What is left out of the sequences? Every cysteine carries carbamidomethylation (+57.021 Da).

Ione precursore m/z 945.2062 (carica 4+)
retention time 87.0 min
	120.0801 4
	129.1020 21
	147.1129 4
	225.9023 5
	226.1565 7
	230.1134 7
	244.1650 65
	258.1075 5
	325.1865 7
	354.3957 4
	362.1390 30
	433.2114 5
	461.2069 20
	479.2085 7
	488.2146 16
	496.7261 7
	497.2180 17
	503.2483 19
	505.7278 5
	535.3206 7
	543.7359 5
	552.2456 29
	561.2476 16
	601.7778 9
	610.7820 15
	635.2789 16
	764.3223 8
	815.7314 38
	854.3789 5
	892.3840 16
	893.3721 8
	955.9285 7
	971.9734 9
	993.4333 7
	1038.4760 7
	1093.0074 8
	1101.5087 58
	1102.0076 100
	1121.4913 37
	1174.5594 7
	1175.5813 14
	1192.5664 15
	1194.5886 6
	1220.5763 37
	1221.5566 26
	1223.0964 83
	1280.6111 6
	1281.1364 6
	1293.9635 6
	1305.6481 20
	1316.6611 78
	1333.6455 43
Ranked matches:
1. SRDFEEQTQVLPPVQLGEVTEDELKEYDGSDPK [90%]
Mods: none; Calculated monoisotopic mass: 3776.7905 Da; Backbone bonds with an ion: 14 of 32; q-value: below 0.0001; Residues whose order the peaks leave open: S1-E5, P13-L16, G17-D22, E23-L24, K25-D28, G29-D31
What each peak is: 120.0801 (imm(F)), 129.1020 (y1-H2O), 147.1129 (y1), 226.1565 (y2-H2O), 230.1134 (internal-QT), 244.1650 (y2), 258.1075 (internal-EQ), 325.1865 (internal-PVQ), 488.2146 (b8-H2O++), 497.2180 (b8++), 503.2483 (y5), 552.2456 (b9-H2O++), 561.2476 (b9++), 601.7778 (b10-H2O++), 610.7820 (b10++), 635.2789 (b5), 764.3223 (b6), 815.7314 (y22+++), 854.3789 (y15-NH3++), 892.3840 (b7), 955.9285 (y17++), 993.4333 (b8), 1038.4760 (y9), 1121.4913 (b9), 1174.5594 (y21++), 1192.5664 (a10), 1220.5763 (b10), 1223.0964 (y22++), 1280.6111 (y11), 1305.6481 (a11), 1333.6455 (b11)

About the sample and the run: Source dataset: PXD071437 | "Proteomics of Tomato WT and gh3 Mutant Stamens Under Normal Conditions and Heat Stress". The sample derives from Solanum lycopersicum. Sample conditions: strain: Micro-Tom; material: stamens from 10 mm floral buds. Digested with trypsin. The experiment used Q Exactive as its mass spectrometer.